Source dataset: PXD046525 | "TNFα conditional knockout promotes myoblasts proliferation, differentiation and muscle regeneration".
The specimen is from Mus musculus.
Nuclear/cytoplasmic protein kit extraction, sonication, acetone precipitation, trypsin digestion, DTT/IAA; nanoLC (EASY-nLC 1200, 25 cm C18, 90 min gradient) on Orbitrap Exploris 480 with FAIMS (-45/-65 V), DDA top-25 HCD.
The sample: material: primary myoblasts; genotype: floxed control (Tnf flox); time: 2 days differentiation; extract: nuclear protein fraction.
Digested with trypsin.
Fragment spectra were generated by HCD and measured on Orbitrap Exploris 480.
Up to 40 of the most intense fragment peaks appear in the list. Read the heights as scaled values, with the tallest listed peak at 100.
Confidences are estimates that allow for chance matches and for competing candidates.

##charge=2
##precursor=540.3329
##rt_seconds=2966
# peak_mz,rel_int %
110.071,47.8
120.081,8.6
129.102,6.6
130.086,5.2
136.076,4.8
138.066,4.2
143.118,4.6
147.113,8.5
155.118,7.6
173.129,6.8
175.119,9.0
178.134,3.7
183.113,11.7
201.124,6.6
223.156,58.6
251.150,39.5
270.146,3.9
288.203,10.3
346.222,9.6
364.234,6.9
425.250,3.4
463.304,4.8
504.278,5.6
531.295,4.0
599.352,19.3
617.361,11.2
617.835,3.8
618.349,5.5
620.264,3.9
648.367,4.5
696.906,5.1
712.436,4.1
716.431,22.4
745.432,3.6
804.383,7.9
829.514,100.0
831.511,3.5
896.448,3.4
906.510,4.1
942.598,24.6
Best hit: HILVLSELR (99%)
Modifications: none
Elemental formula: C49H86N14O13
Bond coverage: 7 of 8
Stretches of unproven order: S6-E7
Marked peaks:
immonium H: 110.071
int LS-CO: 173.129
y1+: 175.119
int LS-H2O: 183.113
int LS: 201.124
a2+: 223.156
b2+: 251.150
y2+: 288.203
b3-H2O+: 346.222
b3+: 364.234
b4+: 463.304
y4+: 504.278
y5-H2O+: 599.352
y5+: 617.361
y6+: 716.431
y7+: 829.514
y8+: 942.598